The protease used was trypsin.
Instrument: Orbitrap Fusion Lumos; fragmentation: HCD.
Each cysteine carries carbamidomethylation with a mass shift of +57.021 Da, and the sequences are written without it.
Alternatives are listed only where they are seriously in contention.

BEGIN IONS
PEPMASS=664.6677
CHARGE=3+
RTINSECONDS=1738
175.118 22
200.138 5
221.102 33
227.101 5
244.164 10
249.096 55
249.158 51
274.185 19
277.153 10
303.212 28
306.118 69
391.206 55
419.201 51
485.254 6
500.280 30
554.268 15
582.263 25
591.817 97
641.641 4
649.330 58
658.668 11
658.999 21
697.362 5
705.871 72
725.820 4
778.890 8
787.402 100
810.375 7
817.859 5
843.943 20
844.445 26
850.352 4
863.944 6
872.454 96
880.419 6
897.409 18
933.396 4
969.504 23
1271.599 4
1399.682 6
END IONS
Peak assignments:
| m/z | ion |
|---|---|
| 175.12 | y1 |
| 221.10 | a2 |
| 249.10 | b2 |
| 249.16 | int LY-CO |
| 277.15 | int LY |
| 303.21 | y2 |
| 306.12 | b3 |
| 391.21 | a4 |
| 419.20 | b4 |
| 485.25 | y9^2 |
| 554.27 | a5 |
| 582.26 | b5 |
| 591.82 | y11^2 |
| 649.33 | y12^2 |
| 658.67 | precursor-H2O^3 |
| 659.00 | precursor-NH3^3 |
| 697.36 | y13-NH3^2 |
| 705.87 | y13^2 |
| 778.89 | y14-NH3^2 |
| 787.40 | y14^2 |
| 810.38 | b7 |
| 843.94 | y15^2 |
| 844.45 | y15^2 iso1 |
| 863.94 | y16-NH3^2 |
| 872.45 | y8 |
| 969.50 | y9 |
What it could be:
- [-17.0265]-QHGLYIDGRPGPAQSEKR (prob. 99%)
Formula: C86H134N28O27; Theoretical neutral mass: 1990.9973 Da; Share of listed intensity explained: 89%; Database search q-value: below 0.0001; Order taken from the database: Q1-H2, G8-R9, G11-E16